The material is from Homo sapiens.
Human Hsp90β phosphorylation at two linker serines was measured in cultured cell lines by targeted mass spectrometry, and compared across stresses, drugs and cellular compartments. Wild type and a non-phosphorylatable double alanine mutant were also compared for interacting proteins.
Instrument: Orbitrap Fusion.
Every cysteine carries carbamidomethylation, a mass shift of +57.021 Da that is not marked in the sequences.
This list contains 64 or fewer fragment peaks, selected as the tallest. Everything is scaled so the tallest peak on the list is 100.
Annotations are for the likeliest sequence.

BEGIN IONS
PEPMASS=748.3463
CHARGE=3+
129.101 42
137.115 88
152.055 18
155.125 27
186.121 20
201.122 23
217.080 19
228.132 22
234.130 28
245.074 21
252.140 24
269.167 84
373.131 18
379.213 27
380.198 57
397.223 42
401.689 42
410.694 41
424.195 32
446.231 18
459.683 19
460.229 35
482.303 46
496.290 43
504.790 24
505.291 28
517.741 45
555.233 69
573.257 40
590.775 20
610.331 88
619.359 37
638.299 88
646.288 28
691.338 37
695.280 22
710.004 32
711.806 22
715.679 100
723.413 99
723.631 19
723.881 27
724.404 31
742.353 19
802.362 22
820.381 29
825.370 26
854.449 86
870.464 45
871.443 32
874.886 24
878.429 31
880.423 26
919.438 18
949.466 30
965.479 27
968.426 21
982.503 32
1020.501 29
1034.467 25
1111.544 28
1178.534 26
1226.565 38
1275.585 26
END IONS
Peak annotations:
  155.125 y1 +K(+8)
  269.167 y2 +N
  397.223 y3 +Q
  496.290 y4 +V
  610.331 y5 +N
  723.413 y6 +L
  854.449 y7 +M
  982.503 y8 +Q
  1111.544 y9 +E
  1226.565 y10 +D
  459.683 b7++
  695.280 b11++
  137.115 y1-H2O
  252.140 y2-NH3
  379.213 y3-H2O
  380.198 y3-NH3
  965.479 y8-NH3
  424.195 b4-H3PO4
  555.233 b5-H3PO4
  691.338 b6-H3PO4
  820.381 b7-H3PO4
  410.694 b7-H3PO4++
  919.438 b8-H3PO4
  460.229 b8-H3PO4++
  1034.467 b9-H3PO4
  517.741 b9-H3PO4++
  646.288 b11-H3PO4++
  711.806 b12-H3PO4++
  825.370 b14-H3PO4++
  715.679 p-H3PO4+++
  217.080 int. DE-CO
  228.132 int. LN
  245.074 int. DE
  373.131 int. DEQ
  724.404 y6 isotope
Interpretation: GR(+10)MS(ph)MK(+8)EVDEQMLNVQNK(+8)
ID confidence: almost certain
Next best: none
Elemental formula: C68[13C]18H150N19[15N]8O33PS3; Monoisotopic mass: 2242.0156 Da